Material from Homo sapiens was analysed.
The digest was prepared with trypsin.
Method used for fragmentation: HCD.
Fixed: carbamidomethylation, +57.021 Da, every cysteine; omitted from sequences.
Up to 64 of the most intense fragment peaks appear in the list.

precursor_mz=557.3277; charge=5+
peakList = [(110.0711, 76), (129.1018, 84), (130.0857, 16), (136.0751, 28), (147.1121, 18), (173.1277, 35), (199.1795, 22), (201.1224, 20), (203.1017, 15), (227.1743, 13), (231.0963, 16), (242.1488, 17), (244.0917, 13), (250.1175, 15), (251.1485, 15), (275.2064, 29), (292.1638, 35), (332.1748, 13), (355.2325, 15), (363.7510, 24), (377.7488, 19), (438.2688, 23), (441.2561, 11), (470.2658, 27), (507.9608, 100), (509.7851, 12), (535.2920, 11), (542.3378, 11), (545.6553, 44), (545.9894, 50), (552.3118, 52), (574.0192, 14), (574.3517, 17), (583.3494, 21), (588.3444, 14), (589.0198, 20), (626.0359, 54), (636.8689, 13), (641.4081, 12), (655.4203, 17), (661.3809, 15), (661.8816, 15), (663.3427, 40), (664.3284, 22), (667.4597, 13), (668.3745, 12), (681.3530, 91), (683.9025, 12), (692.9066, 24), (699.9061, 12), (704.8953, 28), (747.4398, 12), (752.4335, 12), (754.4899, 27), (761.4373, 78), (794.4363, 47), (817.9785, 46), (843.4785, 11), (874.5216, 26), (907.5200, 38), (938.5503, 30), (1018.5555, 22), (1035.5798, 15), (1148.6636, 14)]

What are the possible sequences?
LSGIRKVITESTVHLIQLLENYKK (near certain, 99%)

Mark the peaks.
y1 +K 147.1121 | y2 +K 275.2064 | y3 +Y 438.2688 | y4 +N 552.3118 | y5 +E 681.3530 | y6 +L 794.4363 | y7 +L 907.5200 | y8 +Q 1035.5798 | y9 +I 1148.6636 | y11 2+ +HL 699.9061 | y14 2+ +STV 843.4785 | b2 +LS 201.1224 | b6 655.4203 | b7 +V 754.4899 | b7 2+ 377.7488 | b13 2+ 692.9066 | b14 2+ +H 761.4373 | b14 3+ 507.9608 | b15 2+ +L 817.9785 | b15 3+ 545.6553 | b16 2+ +I 874.5216 | b16 3+ 583.3494 | b17 2+ +Q 938.5503 | b17 3+ 626.0359 | y1-H2O 129.1018 | y1-NH3 130.0857 | y5-H2O 663.3427 | y5-NH3 664.3284 | y5-H2O 2+ 332.1748 | y8-NH3 1018.5555 | y8-NH3 2+ 509.7851 | b13-H2O 2+ 683.9025 | b14-H2O 2+ 752.4335 | a2 173.1277 | internal LI-CO 199.1795 | internal TE-CO 203.1017 | internal LI 227.1743 | internal TE 231.0963 | internal IQ 242.1488 | internal EN 244.0917 | internal HL 251.1485 | internal YK 292.1638 | internal LIQ 355.2325 | immonium H 110.0711 | immonium Y 136.0751 | b15 3+ isotope 545.9894